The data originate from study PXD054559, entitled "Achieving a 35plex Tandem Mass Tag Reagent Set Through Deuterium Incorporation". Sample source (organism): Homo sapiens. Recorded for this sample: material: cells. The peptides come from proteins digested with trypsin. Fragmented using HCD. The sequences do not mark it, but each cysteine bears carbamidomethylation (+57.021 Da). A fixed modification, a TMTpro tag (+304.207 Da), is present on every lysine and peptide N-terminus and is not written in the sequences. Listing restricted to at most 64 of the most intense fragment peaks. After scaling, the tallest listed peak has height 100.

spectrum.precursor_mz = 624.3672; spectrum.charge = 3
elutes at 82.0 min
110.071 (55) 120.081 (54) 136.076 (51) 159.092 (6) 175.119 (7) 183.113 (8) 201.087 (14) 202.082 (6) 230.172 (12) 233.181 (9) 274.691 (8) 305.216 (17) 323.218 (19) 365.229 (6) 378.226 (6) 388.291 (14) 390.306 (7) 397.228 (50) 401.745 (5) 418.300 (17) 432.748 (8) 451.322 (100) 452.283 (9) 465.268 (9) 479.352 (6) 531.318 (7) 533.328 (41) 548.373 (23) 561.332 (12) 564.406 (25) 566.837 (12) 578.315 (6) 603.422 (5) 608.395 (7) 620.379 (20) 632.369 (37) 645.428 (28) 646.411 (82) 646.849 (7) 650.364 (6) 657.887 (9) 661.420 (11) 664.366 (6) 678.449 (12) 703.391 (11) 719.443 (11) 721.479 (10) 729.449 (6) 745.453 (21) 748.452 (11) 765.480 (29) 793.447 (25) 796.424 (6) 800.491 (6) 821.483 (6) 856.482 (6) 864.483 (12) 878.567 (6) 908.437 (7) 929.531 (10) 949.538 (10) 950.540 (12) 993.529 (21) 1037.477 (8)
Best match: LDLM(ox)AEISNLK
Confidence: secure
Monoisotopic mass: 1870.0731 Da; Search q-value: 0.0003; Organism: Homo sapiens; Observed mass: 1870.080 Da
Assignments:
  305.216 cleaved tag
  390.306 a1
  418.300 b1
  451.322 y1
  531.318 y7-NH3^2
  533.328 b2
  564.406 y2
  646.411 b3
  661.420 y3-NH3
  678.449 y3
  729.449 b4-CH4SO
  748.452 y4-NH3
  765.480 y4
  793.447 b4
  800.491 b5-CH4SO
  864.483 b5
  878.567 y5
  929.531 b6-CH4SO
  993.529 b6